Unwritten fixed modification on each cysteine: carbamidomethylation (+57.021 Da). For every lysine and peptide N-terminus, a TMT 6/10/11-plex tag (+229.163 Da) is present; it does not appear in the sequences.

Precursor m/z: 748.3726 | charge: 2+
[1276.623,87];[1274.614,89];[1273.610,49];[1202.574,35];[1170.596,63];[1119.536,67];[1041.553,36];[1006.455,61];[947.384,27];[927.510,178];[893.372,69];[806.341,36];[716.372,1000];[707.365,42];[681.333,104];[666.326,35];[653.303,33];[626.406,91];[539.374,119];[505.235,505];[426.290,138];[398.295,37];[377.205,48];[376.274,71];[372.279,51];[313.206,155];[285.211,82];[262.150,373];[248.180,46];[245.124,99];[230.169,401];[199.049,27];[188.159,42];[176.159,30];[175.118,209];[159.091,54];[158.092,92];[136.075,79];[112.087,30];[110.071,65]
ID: M(ox)LLSWDGGESR
Confidence in the match: 0.99
Modifications: oxidation on M1
Elemental formula: C61[13C]4H103N16[15N]O21S
Precursor error: -2.2 ppm
Explained intensity: 76%
Taxon: Mus musculus
Precursor neutral mass: 1494.731 Da
Order not shown by the fragments: W5-D6, G7-E9
Identified fragments:
175.118 → y1+
262.150 → y2+
505.235 → y5+
806.341 → y7+
893.372 → y8+
1006.455 → y9+
1119.536 → y10+
377.205 → b1+
158.092 → y1-NH3+
245.124 → y2-NH3+
426.290 → b2-CH4SO+
539.374 → b3-CH4SO+
626.406 → b4-CH4SO+
927.510 → b6-CH4SO+
1041.553 → b8-CH4SO+
1170.596 → b9-CH4SO+
716.372 → precursor-CH4SO++
112.087 → Imm-R-NH3
159.091 → Imm-W
230.169 → tag ion

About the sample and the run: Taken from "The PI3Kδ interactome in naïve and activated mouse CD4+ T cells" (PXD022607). The sample was prepared from Mus musculus. Conditions of this sample: material: CD4+ T cell blasts; extract: streptavidin affinity purification; mixed: p110δ-AviTag vs control pull-down, unstimulated vs TCR-stimulated. Protease for the digest: trypsin. The fragmentation method was HCD, and the measurements were made on Q Exactive Plus.